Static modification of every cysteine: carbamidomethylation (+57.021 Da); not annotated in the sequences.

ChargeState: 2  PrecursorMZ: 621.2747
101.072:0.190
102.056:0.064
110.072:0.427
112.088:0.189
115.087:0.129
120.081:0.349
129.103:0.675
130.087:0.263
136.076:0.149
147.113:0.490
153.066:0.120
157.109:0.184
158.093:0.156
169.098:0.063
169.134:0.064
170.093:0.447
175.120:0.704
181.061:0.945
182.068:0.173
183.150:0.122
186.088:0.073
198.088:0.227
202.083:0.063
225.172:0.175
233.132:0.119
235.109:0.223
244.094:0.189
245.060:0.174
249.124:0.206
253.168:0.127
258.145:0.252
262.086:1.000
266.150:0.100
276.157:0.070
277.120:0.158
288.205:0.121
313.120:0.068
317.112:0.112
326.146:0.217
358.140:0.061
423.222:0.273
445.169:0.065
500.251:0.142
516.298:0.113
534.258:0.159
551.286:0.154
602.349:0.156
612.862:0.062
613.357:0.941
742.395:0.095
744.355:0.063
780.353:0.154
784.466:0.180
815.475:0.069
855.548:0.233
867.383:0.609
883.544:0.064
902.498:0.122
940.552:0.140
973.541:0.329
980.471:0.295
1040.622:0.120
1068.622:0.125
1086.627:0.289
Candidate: NM(+15.99)ISNDQFEK
Certainty: high
PTMs: oxidation on M2; Molecular formula: C51H80N14O20S; Monoisotopic mass: 1240.5394 Da; Mass error: -3.7 ppm; Matched intensity: 39%; Bonds covered: 7 of 9; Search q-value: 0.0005; From protein: 2-oxoglutarate reductase (NCU01439, Q7RWH3); Taxon: Neurospora crassa
Assigned peaks: 101.072 (imm. Q), 102.056 (imm. E), 120.081 (imm. F), 129.103 (y1-H2O), 130.087 (y1-NH3), 147.113 (y1), 198.088 (b2-CH4SO), 245.060 (b2-NH3), 258.145 (y2-H2O), 262.086 (b2), 276.157 (y2), 317.112 (int SND), 358.140 (b3-NH3), 423.222 (y3), 445.169 (b4-NH3), 534.258 (y4-NH3), 551.286 (y4), 780.353 (y6), 867.383 (y7), 980.471 (y8)

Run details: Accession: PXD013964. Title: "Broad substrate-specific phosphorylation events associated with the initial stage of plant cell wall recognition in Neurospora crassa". Sample organism: Neurospora crassa. Experimental condition: strain: FGSC 2489; genotype: wild type; medium: Vogel's salts, pre-grown on 2% sucrose; treatment: D-xylose; dose: 2 mM; time: 2 minute. The proteins were cleaved with trypsin. Measurements were performed with Q Exactive as the instrument.